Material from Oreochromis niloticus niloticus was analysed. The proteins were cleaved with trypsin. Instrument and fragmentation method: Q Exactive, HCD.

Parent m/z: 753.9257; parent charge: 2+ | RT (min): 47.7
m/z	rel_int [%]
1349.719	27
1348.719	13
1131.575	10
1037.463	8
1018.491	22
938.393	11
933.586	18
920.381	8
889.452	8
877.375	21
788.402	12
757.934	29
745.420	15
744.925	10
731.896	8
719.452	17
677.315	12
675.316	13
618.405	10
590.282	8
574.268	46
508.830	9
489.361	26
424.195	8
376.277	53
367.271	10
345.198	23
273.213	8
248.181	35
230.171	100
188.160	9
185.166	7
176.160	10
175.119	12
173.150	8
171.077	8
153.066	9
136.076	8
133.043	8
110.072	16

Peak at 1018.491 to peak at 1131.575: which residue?
The peaks are 113.084 apart, matching leucine or isoleucine (L/I) with residue mass 113.084.

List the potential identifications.
(tmt)-DNDTLTEIK(tmt) (99%)

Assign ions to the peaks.
intact tag 230.171; b1 345.198; y1 376.277; y2 489.361; b3 574.268; y3 618.405; b4 675.316; y4 719.452; p-H2O++ 744.925; p-NH3++ 745.420; b5 788.402; b6 889.452; y6 933.586; b7 1018.491; b8 1131.575

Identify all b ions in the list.
b1, b3, b4, b5, b6, b7 and b8.

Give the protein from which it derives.
Tropomodulin 2 (TMOD3, I3IUD4), residues 276 to 284.

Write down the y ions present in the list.
y1, y2, y3, y4 and y6.